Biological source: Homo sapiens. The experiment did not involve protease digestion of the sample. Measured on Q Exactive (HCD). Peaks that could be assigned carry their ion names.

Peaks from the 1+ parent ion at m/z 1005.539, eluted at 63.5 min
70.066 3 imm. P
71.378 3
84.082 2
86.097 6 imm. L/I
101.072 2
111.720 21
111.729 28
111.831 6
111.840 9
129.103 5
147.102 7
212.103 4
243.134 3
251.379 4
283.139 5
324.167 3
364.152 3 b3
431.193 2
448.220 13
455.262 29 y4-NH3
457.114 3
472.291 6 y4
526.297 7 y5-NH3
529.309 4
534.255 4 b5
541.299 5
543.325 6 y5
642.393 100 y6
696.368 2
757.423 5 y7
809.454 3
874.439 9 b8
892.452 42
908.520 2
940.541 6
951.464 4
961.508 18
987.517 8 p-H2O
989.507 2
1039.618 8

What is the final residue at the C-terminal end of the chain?
The residue is leucine or isoleucine (L/I).

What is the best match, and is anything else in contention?
#1 TFDVAPSRL: 99%